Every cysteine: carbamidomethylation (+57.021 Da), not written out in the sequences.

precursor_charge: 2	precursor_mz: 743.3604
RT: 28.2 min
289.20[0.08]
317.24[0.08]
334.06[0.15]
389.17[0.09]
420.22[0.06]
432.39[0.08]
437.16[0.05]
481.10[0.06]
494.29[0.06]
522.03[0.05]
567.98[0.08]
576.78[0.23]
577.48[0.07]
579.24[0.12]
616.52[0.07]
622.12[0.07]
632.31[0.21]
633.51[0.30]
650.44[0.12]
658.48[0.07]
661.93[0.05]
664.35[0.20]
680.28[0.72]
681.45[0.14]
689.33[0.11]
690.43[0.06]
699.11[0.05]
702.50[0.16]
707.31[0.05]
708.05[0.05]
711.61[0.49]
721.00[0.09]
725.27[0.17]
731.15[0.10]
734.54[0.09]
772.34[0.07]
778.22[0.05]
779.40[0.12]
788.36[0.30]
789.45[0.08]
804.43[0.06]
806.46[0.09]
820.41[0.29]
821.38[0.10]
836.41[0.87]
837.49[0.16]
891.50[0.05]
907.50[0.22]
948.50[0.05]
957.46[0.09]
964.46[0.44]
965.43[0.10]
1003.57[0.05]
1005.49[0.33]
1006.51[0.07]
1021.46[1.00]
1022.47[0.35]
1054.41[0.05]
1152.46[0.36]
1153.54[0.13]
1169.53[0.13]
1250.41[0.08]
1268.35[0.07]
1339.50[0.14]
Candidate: YGLMGGAGVTM[+15.9949]DVAK
Confidence: 0.99
Molecular formula: C63H104N16O21S2
Calculated monoisotopic mass: 1484.7003 Da
Precursor error: +4.0 ppm
Matched intensity: 67%
Backbone bonds with an ion: 11 of 14
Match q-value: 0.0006
Taxon: Trypanosoma brucei
Neutral mass: 1484.706 Da
Residues whose order the peaks leave open: G6-A7, T10-M11, V13-A14
Fragment annotation:
317.24	y3
334.06	b3
432.39	y4
437.16	a4
494.29	a5
576.78	y12 2+
579.24	y5 or b6
632.31	b7-H2O
633.51	y13 2+
661.93	y14 2+
680.28	y6
681.45	y6 M+1
689.33	b8-H2O
690.43	b8-H2O M+1
707.31	b8
734.54	prec-H2O 2+
779.40	y7
788.36	b9-H2O
789.45	b9-H2O M+1
806.46	b9
836.41	y8
837.49	y8 M+1
907.50	y9 or b10
964.46	y10
965.43	y10 M+1
1003.57	y11-H2O
1021.46	y11
1022.47	y11 M+1
1054.41	b11
1152.46	y12
1153.54	y12 M+1
1169.53	b12
1339.50	b14

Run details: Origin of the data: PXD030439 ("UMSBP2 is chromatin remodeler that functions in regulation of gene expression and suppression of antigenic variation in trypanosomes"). The biological source of the sample is Trypanosoma brucei. Recorded for this sample: material: cell lysate; treatment: affinity pull-down with TbUMSBP2 bait; extract: high-salt eluate, SDS-PAGE gel band, tryptic digest. The peptides come from proteins digested with trypsin. Fragmentation: CID; instrument: LTQ Orbitrap. Expect fragment mass errors of up to 0.5 m/z.